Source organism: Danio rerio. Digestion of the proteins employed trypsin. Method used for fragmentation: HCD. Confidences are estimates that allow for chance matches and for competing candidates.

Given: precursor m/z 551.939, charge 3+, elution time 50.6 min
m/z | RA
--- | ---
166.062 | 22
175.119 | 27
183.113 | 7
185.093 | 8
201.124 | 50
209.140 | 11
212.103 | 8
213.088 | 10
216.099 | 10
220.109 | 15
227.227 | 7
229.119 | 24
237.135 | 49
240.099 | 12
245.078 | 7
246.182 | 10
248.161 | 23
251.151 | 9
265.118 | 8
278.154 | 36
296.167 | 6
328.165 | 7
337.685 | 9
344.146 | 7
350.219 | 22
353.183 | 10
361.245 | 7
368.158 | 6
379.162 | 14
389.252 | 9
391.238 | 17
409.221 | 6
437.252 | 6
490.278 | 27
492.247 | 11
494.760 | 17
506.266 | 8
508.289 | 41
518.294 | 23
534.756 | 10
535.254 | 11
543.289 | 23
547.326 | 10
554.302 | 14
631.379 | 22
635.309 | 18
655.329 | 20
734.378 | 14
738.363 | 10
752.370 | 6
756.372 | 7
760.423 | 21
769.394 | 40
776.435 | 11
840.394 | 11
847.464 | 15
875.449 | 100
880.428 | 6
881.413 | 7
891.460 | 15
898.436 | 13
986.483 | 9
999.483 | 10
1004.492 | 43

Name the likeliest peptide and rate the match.
1. VHLSAM[+15.9949]TENTYLMK	0.99

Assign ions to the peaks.
237.135  b(2)
508.289  b(5)
769.394  y(6)
278.154  y(2)
490.278  b(5)-H2O
350.219  b(3)
655.329  b(6)
391.238  y(3)
379.162  int NTY
554.302  y(4)
898.436  y(7)
209.140  a(2)
492.247  int NTYL
999.483  y(8)
738.363  b(7)-H2O
756.372  b(7)
328.165  b(6)++
881.413  y(7)-NH3
880.428  y(7)-H2O
752.370  y(6)-NH3
437.252  b(4)
409.221  int HLSA
Likely co-fragmented peptide: VEDEIETLR (2+), giving y(1) 175.119, b(2) 229.119, b(3) 344.146, y(3) 389.252, y(4) 518.294, y(5) 631.379, y(6) 760.423, y(7) 875.449, y(8) 1004.492